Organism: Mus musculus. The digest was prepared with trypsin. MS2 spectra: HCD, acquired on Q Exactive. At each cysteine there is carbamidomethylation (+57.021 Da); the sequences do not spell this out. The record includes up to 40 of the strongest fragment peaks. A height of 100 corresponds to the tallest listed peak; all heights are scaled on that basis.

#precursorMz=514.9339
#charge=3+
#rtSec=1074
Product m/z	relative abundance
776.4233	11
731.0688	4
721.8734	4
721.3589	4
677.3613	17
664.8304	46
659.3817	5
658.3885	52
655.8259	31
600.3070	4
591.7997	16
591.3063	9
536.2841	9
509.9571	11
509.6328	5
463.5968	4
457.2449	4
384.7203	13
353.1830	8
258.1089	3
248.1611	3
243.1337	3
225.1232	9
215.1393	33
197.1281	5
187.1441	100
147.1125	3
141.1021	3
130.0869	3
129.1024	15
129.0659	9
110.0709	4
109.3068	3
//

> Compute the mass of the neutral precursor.
Using (m/z − 1.00728) × 3, the mass is 1541.780 Da.

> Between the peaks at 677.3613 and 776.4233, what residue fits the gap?
The two peaks differ by 99.0620; this matches valine (V), residue mass 99.0684.

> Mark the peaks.
147.11  y1 +K
677.36  y5
776.42  y6 +V
457.24  y7²⁺ +H
536.28  y9²⁺ +TG
600.31  y10²⁺ +Q
664.83  y11²⁺ +E
215.14  b2 +TL
129.10  y1-H2O
130.09  y1-NH3
591.31  y10-H2O²⁺
591.80  y10-NH3²⁺
655.83  y11-H2O²⁺
197.13  b2-H2O
187.14  a2
225.12  int. LE-H2O
243.13  int. LE
258.11  int. EQ
110.07  immonium H

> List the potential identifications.
TLEQTGHVSSK(+114.04)NK [almost certain, 99%]